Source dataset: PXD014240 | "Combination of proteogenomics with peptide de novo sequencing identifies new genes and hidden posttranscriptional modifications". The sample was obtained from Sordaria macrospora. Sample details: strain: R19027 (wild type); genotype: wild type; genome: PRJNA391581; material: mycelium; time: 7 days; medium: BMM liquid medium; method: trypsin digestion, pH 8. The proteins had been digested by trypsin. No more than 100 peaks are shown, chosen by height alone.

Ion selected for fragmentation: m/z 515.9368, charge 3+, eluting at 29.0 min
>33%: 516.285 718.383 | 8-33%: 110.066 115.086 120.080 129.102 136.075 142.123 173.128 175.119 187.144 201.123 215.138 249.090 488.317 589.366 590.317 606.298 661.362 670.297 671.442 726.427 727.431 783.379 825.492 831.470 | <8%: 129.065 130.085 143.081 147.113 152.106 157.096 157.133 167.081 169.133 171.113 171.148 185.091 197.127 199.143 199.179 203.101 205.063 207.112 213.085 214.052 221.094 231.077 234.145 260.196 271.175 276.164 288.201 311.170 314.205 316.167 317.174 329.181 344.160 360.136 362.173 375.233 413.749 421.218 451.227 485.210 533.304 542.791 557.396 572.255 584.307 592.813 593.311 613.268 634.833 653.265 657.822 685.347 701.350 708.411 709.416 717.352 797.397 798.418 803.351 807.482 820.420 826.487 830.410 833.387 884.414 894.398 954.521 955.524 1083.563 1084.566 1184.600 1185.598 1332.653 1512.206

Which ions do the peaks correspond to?
y6+ 726.427
a2+ 187.144
y5+ 589.366
y1+ 175.119
b2+ 215.138
y4+ 488.317
y7+ 825.492
y6+ isotope 727.431
y3+ 375.233
y9+ 1083.563
y10-NH3++ 584.307
b2-H2O+ 197.127
y8+ 954.521
y8+ isotope 955.524
b3+ 362.173
y9+ isotope 1084.566
y2+ 276.164
b3-H2O+ 344.160
y11-NH3++ 657.822
y10++ 592.813
y6-H2O+ 708.411
y7-H2O+ 807.482

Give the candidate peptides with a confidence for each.
LTM[+15.9949]TEEVHTLVTR
Estimated probability: 0.99
Likely co-fragmented peptide: SLIGAGGSTIR (2+, m/z 516.30): b2+ 201.123, y2+ 288.201, b3+ 314.205, y5+ 533.304, y7+ 661.362, y8+ 718.383, y9+ 831.470